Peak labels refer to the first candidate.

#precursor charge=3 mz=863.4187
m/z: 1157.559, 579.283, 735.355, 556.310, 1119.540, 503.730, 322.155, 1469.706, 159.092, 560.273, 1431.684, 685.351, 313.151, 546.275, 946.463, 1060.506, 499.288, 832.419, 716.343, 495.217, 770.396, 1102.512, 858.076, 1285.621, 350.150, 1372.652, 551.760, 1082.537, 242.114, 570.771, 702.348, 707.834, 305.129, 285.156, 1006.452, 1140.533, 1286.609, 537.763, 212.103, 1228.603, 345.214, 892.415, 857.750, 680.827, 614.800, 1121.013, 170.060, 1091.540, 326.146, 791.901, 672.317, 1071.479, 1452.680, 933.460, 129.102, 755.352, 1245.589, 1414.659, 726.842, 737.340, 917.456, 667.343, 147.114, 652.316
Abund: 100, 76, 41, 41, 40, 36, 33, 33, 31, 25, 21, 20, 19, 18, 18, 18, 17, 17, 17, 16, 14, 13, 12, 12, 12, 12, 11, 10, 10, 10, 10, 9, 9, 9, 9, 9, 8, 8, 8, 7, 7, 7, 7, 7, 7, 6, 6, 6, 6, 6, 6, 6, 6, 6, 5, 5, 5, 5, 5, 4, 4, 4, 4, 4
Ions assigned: 129.102 (y1-H2O); 147.114 (y1); 159.092 (imm W); 212.103 (internal PN); 242.114 (internal PSG); 313.151 (internal PSGA); 322.155 (a2); 326.146 (internal PNN); 345.214 (y3); 350.150 (b2); 495.217 (b7-NH3^2+); 499.288 (y5); 503.730 (b7^2+); 551.760 (b8-NH3^2+); 556.310 (y6); 560.273 (b8^2+); 570.771 (y11-NH3^2+); 579.283 (y11^2+); 614.800 (y12^2+); 652.316 (b10^2+); 667.343 (y7-H2O); 672.317 (b11-NH3^2+); 680.827 (b11^2+); 685.351 (y7); 707.834 (b12-NH3^2+); 716.343 (b12^2+); 726.842 (y15-NH3^2+); 735.355 (y15^2+); 737.340 (b5-H2O); 755.352 (b5); 791.901 (y16^2+); 832.419 (y8); 892.415 (b6); 917.456 (y18^2+); 946.463 (y9); 1006.452 (b7); 1060.506 (y10); 1091.540 (a8); 1102.512 (b8-NH3); 1119.540 (b8); 1140.533 (y11-NH3); 1157.559 (y11); 1228.603 (y12); 1285.621 (y13); 1286.609 (b10-NH3); 1372.652 (y14); 1414.659 (b12-NH3); 1431.684 (b12); 1452.680 (y15-NH3); 1469.706 (y15)
Candidate peptides:
- WYNKYHNLPSGAPNNFEGPGPTK [0.99]
Molecular formula: C119H166N32O34 | Theoretical neutral mass: 2587.2244 Da | Mass error: +3.8 ppm | Explained intensity: 87% | Bonds covered: 17 of 22 | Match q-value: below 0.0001 | Measured neutral mass: 2587.234 Da

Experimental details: Organisms in this study: Cellulophaga lytica and Pseudosulfitobacter pseudonitzschiae. Conditions of this sample: material: cells from agar colonies; medium: RMAR agar (1.2% agar). The digesting enzyme was trypsin. Spectra were recorded on Orbitrap Exploris 480 using HCD fragmentation.